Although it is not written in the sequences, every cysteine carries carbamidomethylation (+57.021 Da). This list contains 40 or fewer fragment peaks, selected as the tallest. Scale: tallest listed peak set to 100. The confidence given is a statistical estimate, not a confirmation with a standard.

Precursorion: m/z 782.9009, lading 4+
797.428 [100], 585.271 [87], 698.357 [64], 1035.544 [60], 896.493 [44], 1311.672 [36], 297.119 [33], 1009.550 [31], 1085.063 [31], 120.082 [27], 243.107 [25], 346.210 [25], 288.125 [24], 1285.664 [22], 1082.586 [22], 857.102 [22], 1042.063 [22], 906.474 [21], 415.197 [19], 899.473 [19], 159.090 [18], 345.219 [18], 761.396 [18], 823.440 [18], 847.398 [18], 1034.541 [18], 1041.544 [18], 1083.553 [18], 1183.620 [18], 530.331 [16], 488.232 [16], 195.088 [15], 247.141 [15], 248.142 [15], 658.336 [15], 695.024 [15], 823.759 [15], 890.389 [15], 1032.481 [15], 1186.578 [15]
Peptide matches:
1) VANGAFTGEISPGM(+15.99)IKDLGATWVVLGHSER	90%
Modifications: oxidation on M14; Chemical formula: C138H218N38O43S; Calculated mass: 3127.5761 Da; Precursor mass error: -0.5 ppm; Cleavages seen: 12 of 29; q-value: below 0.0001; Measured neutral mass: 3127.574 Da; Order not fixed by the main ion series: V1-F6, G8-E9, P12-L18, G19-A20, G26-R30
Labelled peaks:
  797.428 y7
  585.271 y5
  698.357 y6
  896.493 y8
  1311.672 y12
  1009.550 y19-CH4SO²⁺
  1085.063 y20²⁺
  120.082 immonium F
  243.107 int(ANG)
  1082.586 y9
  857.102 y24³⁺
  415.197 int(PGM(+15.99)I)
  159.090 immonium W
  761.396 y21³⁺
  823.440 y23³⁺
  847.398 b9
  1041.544 y19²⁺
  1183.620 y10
  195.088 int(GH)

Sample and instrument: organism=Sus scrofa domesticus. The sample: material: spermatozoa. Peptides were produced with trypsin as the protease. Instrument: TripleTOF 5600.